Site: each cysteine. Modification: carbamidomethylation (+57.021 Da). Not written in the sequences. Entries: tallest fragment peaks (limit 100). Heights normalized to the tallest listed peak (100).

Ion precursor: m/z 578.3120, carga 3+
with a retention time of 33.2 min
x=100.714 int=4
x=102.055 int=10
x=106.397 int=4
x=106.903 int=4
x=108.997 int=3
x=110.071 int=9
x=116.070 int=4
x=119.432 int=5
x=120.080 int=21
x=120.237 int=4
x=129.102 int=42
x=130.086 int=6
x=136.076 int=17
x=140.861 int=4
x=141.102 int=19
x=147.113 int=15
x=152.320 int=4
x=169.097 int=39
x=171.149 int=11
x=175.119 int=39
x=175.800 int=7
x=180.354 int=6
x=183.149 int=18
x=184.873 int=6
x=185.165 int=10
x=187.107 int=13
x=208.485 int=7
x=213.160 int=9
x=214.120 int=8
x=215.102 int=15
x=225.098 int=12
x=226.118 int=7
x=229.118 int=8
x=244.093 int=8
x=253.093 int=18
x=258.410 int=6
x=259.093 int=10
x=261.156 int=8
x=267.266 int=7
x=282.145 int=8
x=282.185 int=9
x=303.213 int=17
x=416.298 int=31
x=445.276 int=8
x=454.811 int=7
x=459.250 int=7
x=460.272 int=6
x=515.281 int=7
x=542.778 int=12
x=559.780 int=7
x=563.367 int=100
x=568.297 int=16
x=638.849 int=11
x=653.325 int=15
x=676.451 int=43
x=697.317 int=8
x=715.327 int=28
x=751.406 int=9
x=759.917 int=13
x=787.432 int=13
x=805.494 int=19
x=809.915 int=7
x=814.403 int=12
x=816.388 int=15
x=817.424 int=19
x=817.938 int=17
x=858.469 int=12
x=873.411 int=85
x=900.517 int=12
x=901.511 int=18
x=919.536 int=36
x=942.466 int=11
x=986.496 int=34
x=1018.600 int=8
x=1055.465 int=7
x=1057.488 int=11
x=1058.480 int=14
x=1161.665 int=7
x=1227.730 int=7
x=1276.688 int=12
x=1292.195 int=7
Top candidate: VDNKDE[Methyl]VNELFIKR
How sure: 85%
Alternatives: none close
Modifications: methylation on E6; Chemical formula: C76H125N21O25; Theoretical neutral mass: 1731.9155 Da; Share of listed intensity explained: 44%; Bond coverage: 12 of 13; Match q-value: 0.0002; Measured neutral mass: 1731.914 Da
Fragment ions: 563.367 y4, 676.451 y5, 175.119 y1, 919.536 y7, 416.298 y3, 715.327 b6, 120.080 imm F, 817.424 y13++, 805.494 y6, 303.213 y2, 215.102 b2, 187.107 a2, 759.917 y12++, 814.403 b7, 1276.688 y10, 638.849 y10++, 1057.488 b9, 102.055 imm E, 259.093 int(DE[Methyl]), 751.406 y12-NH3++, 282.185 y4++, 244.093 int(NE), 1018.600 y8, 697.317 b6-H2O, 214.120 int(VN), 1161.665 y9, 460.272 y7++

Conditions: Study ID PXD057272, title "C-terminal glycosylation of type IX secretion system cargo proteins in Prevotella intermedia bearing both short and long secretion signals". The material is from Prevotella intermedia ATCC 25611 = DSM 20706. Sample details: strain: ATCC 25611; medium: brain-heart infusion and tryptic soy broth with hemin, vitamin K and cysteine; time: 24 h growth. Proteolysis was carried out with trypsin. Mass spectrometer: Orbitrap Fusion Lumos.